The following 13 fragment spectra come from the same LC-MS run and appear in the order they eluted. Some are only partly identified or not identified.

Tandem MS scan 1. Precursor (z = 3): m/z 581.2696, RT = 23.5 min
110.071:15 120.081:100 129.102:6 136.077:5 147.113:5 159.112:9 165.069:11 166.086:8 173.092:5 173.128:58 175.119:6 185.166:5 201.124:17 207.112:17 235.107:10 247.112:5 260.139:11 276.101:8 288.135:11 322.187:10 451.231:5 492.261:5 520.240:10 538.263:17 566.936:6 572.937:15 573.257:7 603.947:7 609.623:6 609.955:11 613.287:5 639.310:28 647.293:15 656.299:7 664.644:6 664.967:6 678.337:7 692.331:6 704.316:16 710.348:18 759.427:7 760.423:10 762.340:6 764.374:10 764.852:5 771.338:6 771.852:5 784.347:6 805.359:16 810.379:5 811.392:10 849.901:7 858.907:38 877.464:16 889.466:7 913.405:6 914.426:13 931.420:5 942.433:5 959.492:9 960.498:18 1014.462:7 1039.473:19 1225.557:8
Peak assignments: 175.119 [y1 +R]; 322.187 [y2 +F]; 451.231 [y3 +E]; 538.263 [y4 +S]; 639.310 [y5 +T]; 710.348 [y6 +A]; 811.392 [y7 +T]; 656.299 [y11++]; 201.124 [b2 +SI]; 784.347 [b7]; 931.420 [b8 +F]; 692.331 [y6-H2O]; 647.293 [y11-H2O++]; 762.340 [y13-H2O++]; 913.405 [b8-H2O]; 1014.462 [b9-H2O]; 173.128 [a2]; 173.092 [internal-TA]; 207.112 [internal-SF-CO]; 235.107 [internal-SF]; 110.071 [Imm-H]; 120.081 [Imm-F]
Candidate: SITEHESFTATSEFR - secure
Elemental formula: C75H112N20O28 | Precursor error: -4.9 ppm

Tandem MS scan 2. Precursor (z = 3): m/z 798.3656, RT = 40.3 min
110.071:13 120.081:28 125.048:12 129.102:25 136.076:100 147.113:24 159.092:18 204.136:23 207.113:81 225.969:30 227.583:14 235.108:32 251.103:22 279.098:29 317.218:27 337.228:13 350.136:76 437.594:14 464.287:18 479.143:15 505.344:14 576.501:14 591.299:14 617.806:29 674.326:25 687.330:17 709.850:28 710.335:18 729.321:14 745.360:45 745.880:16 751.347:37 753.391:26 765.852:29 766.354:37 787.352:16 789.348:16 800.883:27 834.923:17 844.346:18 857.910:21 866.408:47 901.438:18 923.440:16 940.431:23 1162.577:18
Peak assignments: 147.113 [y1 +K]; 204.136 [y2 +G]; 317.218 [y3 +L]; 464.287 [y4 +F]; 753.391 [y7 +AM(ox)A]; 1162.577 [y11]; 674.326 [y13++ +NA]; 709.850 [y14++ +A]; 745.360 [y15++ +A]; 866.408 [y17++ +NQ]; 235.108 [b2 +AY]; 350.136 [b3 +D]; 129.102 [y1-H2O]; 800.883 [y16-NH3++]; 857.910 [y17-NH3++]; 207.113 [a2]; 251.103 [internal-YD-CO]; 279.098 [internal-YD]; 110.071 [Imm-H]; 120.081 [Imm-F]; 136.076 [Imm-Y]
Candidate: AYDYFNQAANAGNTHAM(ox)AFLGK via the M+2 peak - probable; else AYDYFN(deam)QAANAGNTHAM(ox)AFLGK via the M+1 peak - outside chance
Elemental formula: C106H151N29O33S

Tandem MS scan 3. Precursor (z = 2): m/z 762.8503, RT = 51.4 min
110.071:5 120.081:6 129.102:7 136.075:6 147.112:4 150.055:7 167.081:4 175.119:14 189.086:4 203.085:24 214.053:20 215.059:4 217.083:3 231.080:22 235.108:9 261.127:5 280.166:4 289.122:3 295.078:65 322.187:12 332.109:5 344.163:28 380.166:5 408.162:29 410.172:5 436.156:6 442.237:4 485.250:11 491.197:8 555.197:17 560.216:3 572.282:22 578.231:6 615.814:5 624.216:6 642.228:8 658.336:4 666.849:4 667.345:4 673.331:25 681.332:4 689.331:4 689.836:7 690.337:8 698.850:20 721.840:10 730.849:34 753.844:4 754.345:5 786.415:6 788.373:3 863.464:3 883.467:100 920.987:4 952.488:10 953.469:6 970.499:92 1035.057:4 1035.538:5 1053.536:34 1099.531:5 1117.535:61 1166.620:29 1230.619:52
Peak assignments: 175.119 [y1 +R]; 322.187 [y2 +F]; 485.250 [y3 +Y]; 572.282 [y4 +S]; 673.331 [y5 +T]; 786.415 [y6 +L]; 883.467 [y7 +P]; 442.237 [y7++]; 970.499 [y8 +S]; 1117.535 [y9 +M(ox)]; 1230.619 [y10 +L]; 615.814 [y10++]; 681.332 [y11++ +M]; 295.078 [b2 +M(diox)M]; 408.162 [b3 +L]; 555.197 [b4 +M(ox)]; 642.228 [b5 +S]; 952.488 [y8-H2O]; 953.469 [y8-NH3]; 1053.536 [y9-CH4SO]; 1099.531 [y9-H2O]; 1166.620 [y10-CH4SO]; 491.197 [b4-CH4SO]; 578.231 [b5-CH4SO]; 624.216 [b5-H2O]; 788.373 [b7-CH4SO]; 380.166 [a3]; 730.849 [parent-CH4SO++]; 753.844 [parent-H2O++]; 189.086 [internal-TS]; 261.127 [internal-LM(ox)]; 120.081 [Imm-F]; 136.075 [Imm-Y]; 754.345 [parent-H2O++ 13C]
Candidate: M(diox)MLM(ox)SPLTSYFR - uncertain; else MM(diox)LM(ox)SPLTSYFR - uncertain
Species: Scophthalmus maximus

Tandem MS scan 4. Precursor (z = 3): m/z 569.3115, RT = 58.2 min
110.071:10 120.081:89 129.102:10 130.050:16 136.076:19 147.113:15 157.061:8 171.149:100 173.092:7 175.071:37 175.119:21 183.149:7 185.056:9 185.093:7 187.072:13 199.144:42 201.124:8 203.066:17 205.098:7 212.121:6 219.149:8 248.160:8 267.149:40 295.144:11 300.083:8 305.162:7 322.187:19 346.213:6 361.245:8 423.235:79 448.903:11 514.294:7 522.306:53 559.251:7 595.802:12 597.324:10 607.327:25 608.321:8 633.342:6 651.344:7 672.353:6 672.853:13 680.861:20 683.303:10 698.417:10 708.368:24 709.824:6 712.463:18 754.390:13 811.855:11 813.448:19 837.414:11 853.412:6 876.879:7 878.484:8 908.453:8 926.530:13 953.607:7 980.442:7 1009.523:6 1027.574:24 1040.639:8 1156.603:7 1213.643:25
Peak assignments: 147.113 [y1 +K]; 248.160 [y2 +T]; 361.245 [y3 +L]; 698.417 [y6 +SHI]; 813.448 [y7 +D]; 926.530 [y8 +L]; 1027.574 [y9 +T]; 514.294 [y9++]; 1213.643 [y11 +GE]; 607.327 [y11++]; 680.861 [y12++ +F]; 754.390 [y13++ +F]; 199.144 [b2 +VV]; 346.213 [b3 +F]; 129.102 [y1-H2O]; 672.353 [y12-NH3++]; 171.149 [a2]; 175.071 [internal-DS-CO]; 185.056 [internal-DS-H2O]; 187.072 [internal-GE]; 203.066 [internal-DS]; 205.098 [internal-FG]; 267.149 [internal-FF-CO]; 295.144 [internal-FF]; 110.071 [Imm-H]; 120.081 [Imm-F]
Candidate: VVFFGETLDSHILTK - secure
Elemental formula: C80H124N18O23 | Precursor error: +2.3 ppm

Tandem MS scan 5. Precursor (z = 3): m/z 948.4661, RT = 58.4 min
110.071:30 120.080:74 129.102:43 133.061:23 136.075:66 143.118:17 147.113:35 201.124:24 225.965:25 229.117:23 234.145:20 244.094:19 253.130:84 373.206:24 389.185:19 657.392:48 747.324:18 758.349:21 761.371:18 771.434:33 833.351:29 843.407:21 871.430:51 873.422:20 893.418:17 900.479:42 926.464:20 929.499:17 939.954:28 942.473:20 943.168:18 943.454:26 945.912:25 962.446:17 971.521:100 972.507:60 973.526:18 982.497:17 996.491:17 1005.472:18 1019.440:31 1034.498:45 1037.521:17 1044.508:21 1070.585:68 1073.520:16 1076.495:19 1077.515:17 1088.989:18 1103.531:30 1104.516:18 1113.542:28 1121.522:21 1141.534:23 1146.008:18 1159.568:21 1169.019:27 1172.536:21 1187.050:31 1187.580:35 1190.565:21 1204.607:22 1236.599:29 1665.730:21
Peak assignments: 147.113 [y1 +K]; 234.145 [y2 +S]; 657.392 [y6]; 771.434 [y7 +N]; 900.479 [y8 +E]; 971.521 [y9 +A]; 1070.585 [y10 +V]; 758.349 [b6]; 871.430 [b7 +I]; 1034.498 [b8 +Y]; 1121.522 [b9 +S]; 1141.534 [b19++]; 129.102 [y1-H2O]; 1103.531 [b9-H2O]; 1104.516 [b9-NH3]; 962.446 [b16-H2O++]; 926.464 [parent-CH4SO+++]; 244.094 [internal-NE]; 110.071 [Imm-H]; 120.080 [Imm-F]; 136.075 [Imm-Y]
Candidate: YHTINEIYSFQDM(ox)LVAENPNLVSK via the M+2 peak - secure
Elemental formula: C127H193N31O41S

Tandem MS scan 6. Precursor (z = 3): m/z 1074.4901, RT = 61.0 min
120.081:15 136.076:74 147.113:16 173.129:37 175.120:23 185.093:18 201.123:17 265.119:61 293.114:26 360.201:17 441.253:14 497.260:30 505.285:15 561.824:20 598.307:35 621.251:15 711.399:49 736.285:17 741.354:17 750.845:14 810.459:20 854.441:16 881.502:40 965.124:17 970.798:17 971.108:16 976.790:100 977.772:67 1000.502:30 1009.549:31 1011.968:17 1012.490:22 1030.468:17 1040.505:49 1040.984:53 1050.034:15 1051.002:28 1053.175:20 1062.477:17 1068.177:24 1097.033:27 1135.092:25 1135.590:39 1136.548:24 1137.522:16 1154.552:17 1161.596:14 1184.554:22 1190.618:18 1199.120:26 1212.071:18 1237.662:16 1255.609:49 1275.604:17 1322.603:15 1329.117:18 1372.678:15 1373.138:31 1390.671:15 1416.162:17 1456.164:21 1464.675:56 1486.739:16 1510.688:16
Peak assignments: 175.120 [y1 +R]; 360.201 [y3 +QG]; 497.260 [y4 +H]; 598.307 [y5 +T]; 711.399 [y6 +L]; 810.459 [y7 +V]; 881.502 [y8 +A]; 441.253 [y8++]; 1009.549 [y9 +Q]; 505.285 [y9++]; 561.824 [y10++ +L]; 1237.662 [y11 +D]; 854.441 [y15++]; 1040.505 [y19++]; 1097.033 [y20++ +L]; 1154.552 [y21++ +D]; 1212.071 [y22++ +D]; 1329.117 [y24++ +FS]; 1416.162 [y26++ +SS]; 1464.675 [y27++ +P]; 976.790 [y27+++]; 293.114 [b2 +YE]; 1456.164 [y27-NH3++]; 265.119 [a2]; 185.093 [internal-PS]; 621.251 [internal-PSSFSD]; 120.081 [Imm-F]; 136.076 [Imm-Y]
Candidate: YEPSSFSDDLGSNNSGYYDLQAVLTHQGR via the M+1 peak - secure
Elemental formula: C139H202N38O51

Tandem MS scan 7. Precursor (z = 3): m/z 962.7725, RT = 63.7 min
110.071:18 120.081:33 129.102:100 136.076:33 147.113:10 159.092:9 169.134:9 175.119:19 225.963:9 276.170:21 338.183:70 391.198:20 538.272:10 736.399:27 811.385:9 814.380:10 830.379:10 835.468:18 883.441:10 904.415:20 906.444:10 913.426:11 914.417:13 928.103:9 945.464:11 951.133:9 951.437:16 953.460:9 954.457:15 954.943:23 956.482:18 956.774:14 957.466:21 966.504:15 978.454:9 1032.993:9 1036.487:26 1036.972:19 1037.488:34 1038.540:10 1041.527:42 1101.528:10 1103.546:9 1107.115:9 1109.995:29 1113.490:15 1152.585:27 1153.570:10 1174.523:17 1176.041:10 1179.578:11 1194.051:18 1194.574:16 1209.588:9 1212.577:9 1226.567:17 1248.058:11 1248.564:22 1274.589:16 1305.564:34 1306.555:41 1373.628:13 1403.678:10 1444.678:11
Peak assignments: 175.119 [y1 +R]; 338.183 [y2 +Y]; 736.399 [y6]; 835.468 [y7 +V]; 966.504 [y8 +M]; 1152.585 [y10 +DA]; 1403.678 [y12 +NH]; 811.385 [y14++ +SM]; 904.415 [y16++ +GE]; 954.943 [y17++ +T]; 1109.995 [y19++ +FY]; 1174.523 [y20++ +E]; 1248.058 [y21++ +F]; 1305.564 [y22++ +D]; 276.170 [b2 +FK]; 391.198 [b3 +D]; 538.272 [b4 +F]; 814.380 [b6 +EF]; 956.774 [parent-NH3+++]; 110.071 [Imm-H]; 120.081 [Imm-F]; 136.076 [Imm-Y]; 1248.564 [y21++ 13C]
Candidate: FKDFEFYTGESMNHDAMVGLLDYR via the M+1 peak - secure
Elemental formula: C130H185N31O40S2

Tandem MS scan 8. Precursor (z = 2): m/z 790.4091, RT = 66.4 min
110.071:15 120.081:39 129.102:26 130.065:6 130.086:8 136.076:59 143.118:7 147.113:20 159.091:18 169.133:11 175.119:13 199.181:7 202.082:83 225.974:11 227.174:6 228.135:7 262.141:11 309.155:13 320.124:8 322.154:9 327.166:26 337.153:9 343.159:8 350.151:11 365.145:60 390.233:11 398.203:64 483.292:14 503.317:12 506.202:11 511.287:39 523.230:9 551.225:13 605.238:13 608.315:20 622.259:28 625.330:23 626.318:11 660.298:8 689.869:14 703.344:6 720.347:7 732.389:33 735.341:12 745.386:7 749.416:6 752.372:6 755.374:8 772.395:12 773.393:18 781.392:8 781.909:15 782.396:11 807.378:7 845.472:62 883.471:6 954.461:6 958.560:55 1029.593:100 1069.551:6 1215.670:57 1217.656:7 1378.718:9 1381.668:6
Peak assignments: 147.113 [y1 +K]; 262.141 [y2 +D]; 390.233 [y3 +K]; 503.317 [y4 +L]; 732.389 [y6 +ND]; 845.472 [y7 +I]; 958.560 [y8 +I]; 1029.593 [y9 +A]; 1215.670 [y10 +W]; 1378.718 [y11 +Y]; 689.869 [y11++]; 202.082 [b2 +SN]; 365.145 [b3 +Y]; 551.225 [b4 +W]; 622.259 [b5 +A]; 735.341 [b6 +I]; 129.102 [y1-H2O]; 130.086 [y1-NH3]; 605.238 [b5-NH3]; 337.153 [a3]; 523.230 [a4]; 781.392 [parent-H2O++]; 199.181 [internal-II-CO]; 227.174 [internal-II]; 228.135 [internal-IN]; 322.154 [internal-YW-CO]; 343.159 [internal-IND]; 350.151 [internal-YW]; 136.076 [Imm-Y]; 159.091 [Imm-W]
Candidate: SNYWAIINDLKDK - secure
Elemental formula: C72H110N18O22 | Precursor error: -0.4 ppm

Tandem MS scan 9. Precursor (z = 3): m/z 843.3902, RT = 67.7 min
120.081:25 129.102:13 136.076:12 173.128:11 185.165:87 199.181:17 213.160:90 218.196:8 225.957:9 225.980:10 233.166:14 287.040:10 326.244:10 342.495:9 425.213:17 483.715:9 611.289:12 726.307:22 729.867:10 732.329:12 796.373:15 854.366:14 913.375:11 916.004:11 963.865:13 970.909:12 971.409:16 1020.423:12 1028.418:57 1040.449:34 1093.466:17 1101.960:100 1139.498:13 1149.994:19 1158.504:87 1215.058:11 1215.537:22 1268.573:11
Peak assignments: 425.213 [y3 +SYR]; 611.289 [y5 +AD]; 726.307 [y6 +D]; 854.366 [y7 +Q]; 1040.449 [y8 +W]; 1139.498 [y9 +V]; 1268.573 [y10 +E]; 913.375 [y14++]; 970.909 [y15++ +D]; 1028.418 [y16++ +D]; 1101.960 [y17++ +F]; 1158.504 [y18++ +I]; 1215.058 [y19++ +L]; 213.160 [b2 +VL]; 326.244 [b3 +I]; 1149.994 [y18-NH3++]; 185.165 [a2]; 120.081 [Imm-F]; 136.076 [Imm-Y]; 971.409 [y15++ 13C]
Candidate: VLIFDDSFEH(cam)EVWQDADSYR - outside chance; else VLIFDDSFE(cam)HEVWQDADSYR - outside chance

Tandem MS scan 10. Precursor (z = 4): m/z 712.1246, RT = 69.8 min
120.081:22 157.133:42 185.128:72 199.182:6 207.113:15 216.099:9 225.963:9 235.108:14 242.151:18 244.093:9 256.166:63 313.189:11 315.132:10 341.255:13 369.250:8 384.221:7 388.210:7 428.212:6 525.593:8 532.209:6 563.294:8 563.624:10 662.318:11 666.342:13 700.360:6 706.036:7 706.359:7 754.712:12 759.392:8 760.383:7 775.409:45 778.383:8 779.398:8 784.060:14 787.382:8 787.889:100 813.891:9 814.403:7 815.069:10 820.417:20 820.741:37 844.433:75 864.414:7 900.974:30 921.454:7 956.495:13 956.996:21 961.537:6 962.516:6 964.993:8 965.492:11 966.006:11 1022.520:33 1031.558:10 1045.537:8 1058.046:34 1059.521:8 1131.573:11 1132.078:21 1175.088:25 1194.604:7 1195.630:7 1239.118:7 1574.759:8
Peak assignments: 775.409 [y6]; 388.210 [y6++]; 1031.558 [y8 +AK(cam)]; 1194.604 [y9 +Y]; 666.342 [y10++ +H]; 759.392 [y12++ +AD]; 1574.759 [y13 +G]; 787.889 [y13++]; 525.593 [y13+++]; 844.433 [y14++ +I]; 563.294 [y14+++]; 900.974 [y15++ +L]; 964.993 [y16++ +Q]; 1022.520 [y17++ +D]; 1058.046 [y18++ +A]; 1131.573 [y19++ +F]; 754.712 [y19+++]; 1175.088 [y20++ +S]; 1239.118 [y21++ +Q]; 185.128 [b2 +IA]; 256.166 [b3 +A]; 369.250 [b4 +L]; 1045.537 [b10]; 956.495 [y16-NH3++]; 157.133 [a2]; 341.255 [a4]; 207.113 [internal-SF-CO]; 216.099 [internal-QS]; 235.108 [internal-SF]; 242.151 [internal-LQ]; 244.093 [internal-DQ]; 313.189 [internal-ALQ]; 315.132 [internal-ADQ]; 384.221 [internal-AALQ]; 428.212 [internal-ADQL]; 120.081 [Imm-F]; 563.624 [y14+++ 13C]; 956.996 [y16-NH3++ 13C]; 965.492 [y16++ 13C]; 1132.078 [y19++ 13C]
Candidate: IAALQSFADQLIGADHYAK(cam)PEIFNR - uncertain; else IAALQSFADQLIGADH(cam)YAKPEIFNR - outside chance

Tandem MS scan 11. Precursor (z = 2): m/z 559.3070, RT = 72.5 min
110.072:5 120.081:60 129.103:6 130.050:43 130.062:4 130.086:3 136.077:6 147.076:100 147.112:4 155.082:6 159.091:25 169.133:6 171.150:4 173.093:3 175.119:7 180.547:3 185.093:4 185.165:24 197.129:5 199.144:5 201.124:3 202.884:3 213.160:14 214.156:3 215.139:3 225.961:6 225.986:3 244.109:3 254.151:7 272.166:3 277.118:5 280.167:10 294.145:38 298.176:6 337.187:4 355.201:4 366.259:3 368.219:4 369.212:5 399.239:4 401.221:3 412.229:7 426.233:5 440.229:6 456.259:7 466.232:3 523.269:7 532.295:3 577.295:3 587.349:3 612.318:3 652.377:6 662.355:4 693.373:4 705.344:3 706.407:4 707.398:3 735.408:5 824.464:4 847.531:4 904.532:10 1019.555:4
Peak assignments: 147.076 [y1 +Q]; 294.145 [y2 +F]; 466.232 [y4 +TA]; 662.355 [y6 +PV]; 213.160 [b2 +VL]; 399.239 [b3 +W]; 456.259 [b4 +G]; 652.377 [b6 +PV]; 824.464 [b8 +TA]; 130.050 [y1-NH3]; 277.118 [y2-NH3]; 735.408 [b7-H2O]; 185.165 [a2]; 155.082 [internal-GP]; 169.133 [internal-PV-CO]; 173.093 [internal-TA]; 197.129 [internal-PV]; 201.124 [internal-VT]; 244.109 [internal-WG]; 254.151 [internal-GPV]; 280.167 [internal-PVT-H2O]; 298.176 [internal-PVT]; 369.212 [internal-PVTA]; 440.229 [internal-WGPV]; 120.081 [Imm-F]; 159.091 [Imm-W]
Candidate: VLWGPVTAFQ - secure
Elemental formula: C55H80N12O13 | Precursor error: +2.4 ppm

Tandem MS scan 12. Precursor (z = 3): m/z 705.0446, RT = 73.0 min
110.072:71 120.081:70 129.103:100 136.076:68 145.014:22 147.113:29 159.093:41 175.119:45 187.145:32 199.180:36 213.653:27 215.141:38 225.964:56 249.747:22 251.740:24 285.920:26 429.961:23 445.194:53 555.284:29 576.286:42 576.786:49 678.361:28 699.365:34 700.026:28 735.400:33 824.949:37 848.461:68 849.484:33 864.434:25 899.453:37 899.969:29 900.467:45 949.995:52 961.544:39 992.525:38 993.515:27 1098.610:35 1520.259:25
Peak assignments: 175.119 [y1 +R]; 848.461 [y7]; 961.544 [y8 +L]; 1098.610 [y9 +H]; 576.286 [b9++]; 110.072 [Imm-H]; 136.076 [Imm-Y]; 159.093 [Imm-W]; 576.786 [b9++ 13C]
Candidate: KWADDWLVHLISPNVYR via the M+1 peak - probable
Elemental formula: C100H146N26O25

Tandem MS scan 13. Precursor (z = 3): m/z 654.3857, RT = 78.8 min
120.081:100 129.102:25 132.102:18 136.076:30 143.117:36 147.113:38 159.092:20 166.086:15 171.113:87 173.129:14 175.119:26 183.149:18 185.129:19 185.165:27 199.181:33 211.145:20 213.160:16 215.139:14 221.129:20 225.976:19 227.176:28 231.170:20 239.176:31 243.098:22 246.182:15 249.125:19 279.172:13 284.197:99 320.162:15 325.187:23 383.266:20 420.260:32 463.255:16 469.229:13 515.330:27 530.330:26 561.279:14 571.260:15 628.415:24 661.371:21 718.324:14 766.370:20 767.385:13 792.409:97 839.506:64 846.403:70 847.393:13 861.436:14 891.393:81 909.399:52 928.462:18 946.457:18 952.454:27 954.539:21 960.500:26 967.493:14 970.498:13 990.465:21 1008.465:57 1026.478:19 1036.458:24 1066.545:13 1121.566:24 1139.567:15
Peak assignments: 175.119 [y1 +R]; 515.330 [y4 +QIV]; 628.415 [y5 +I]; 839.506 [y7 +PN]; 420.260 [y7++]; 954.539 [y8 +D]; 227.176 [b2 +LL]; 199.181 [a2]
Candidate: LLTPLNLEIDPNIQIVR - probable
Elemental formula: C89H153N23O26 | Precursor error: -0.2 ppm

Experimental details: The sample material stems from Scophthalmus maximus. Recorded for this sample: material: liver lipid droplets; time: 48 hours post-injection; treatment: PBS injection (control). Proteolysis: trypsin. How were the spectra acquired? On Q Exactive HF, using HCD.